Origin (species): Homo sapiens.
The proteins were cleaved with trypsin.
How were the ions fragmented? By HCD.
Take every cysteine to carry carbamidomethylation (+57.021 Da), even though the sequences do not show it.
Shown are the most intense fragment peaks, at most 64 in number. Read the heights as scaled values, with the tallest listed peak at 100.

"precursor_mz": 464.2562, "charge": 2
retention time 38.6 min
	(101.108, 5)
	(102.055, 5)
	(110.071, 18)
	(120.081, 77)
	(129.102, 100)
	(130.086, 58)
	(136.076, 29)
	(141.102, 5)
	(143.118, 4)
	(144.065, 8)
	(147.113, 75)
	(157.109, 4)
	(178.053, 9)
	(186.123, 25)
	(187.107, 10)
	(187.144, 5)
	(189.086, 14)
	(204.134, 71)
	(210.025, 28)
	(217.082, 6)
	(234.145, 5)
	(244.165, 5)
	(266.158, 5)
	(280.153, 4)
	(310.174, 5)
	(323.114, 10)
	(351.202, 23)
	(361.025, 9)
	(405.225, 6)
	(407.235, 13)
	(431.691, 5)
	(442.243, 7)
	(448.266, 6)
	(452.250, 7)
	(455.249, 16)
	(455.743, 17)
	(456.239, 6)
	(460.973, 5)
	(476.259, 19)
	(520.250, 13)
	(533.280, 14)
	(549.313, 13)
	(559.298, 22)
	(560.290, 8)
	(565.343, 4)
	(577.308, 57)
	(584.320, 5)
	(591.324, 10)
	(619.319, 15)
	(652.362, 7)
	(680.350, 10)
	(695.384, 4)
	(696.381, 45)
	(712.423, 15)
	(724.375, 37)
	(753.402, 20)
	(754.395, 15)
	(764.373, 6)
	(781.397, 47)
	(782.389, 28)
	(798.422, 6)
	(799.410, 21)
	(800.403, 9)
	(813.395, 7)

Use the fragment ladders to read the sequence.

The neutral mass of the precursor (m/z 464.2562, 2+) is 926.498 Da.

y series | from C-terminus | start H2O + H+ (19.018):
y1 147.113: +128.095 = K
y2 204.134: +57.021 = G
y3 351.202: +147.068 = F
y4 452.250: +101.048 = T
Going from the last y ion to the whole peptide (MH+): 475.26 = residues left unassigned

b ions read from the N-terminal end; the starting point is a proton (1.007):
b 405.225: +404.218 = residues left unassigned
b 476.259: +71.034 = A
b 577.308: +101.049 = T
b 724.375: +147.067 = F
b 781.397: +57.022 = G
Delta (MH+ - H2O - last b): 128.10 = K

These steps get as far as {404.218}ATFGK, leaving the gaps open.

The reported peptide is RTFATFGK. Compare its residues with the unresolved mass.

- RTF: calculated 404.217, observed 404.218
The peptide's calculated mass is 926.497 Da.

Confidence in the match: 99%
Assigned peaks:
101.108	immonium K
120.081	immonium F
129.102	y1-H2O
130.086	y1-NH3
147.113	y1
186.123	y2-H2O
187.107	y2-NH3
204.134	y2
280.153	b5-H2O^2+
351.202	y3
405.225	b3
448.266	a4
452.250	y4
455.249	p-H2O^2+
455.743	p-NH3^2+
476.259	b4
549.313	a5
559.298	b5-H2O
577.308	b5
696.381	a6
724.375	b6
753.402	a7
764.373	b7-NH3
781.397	b7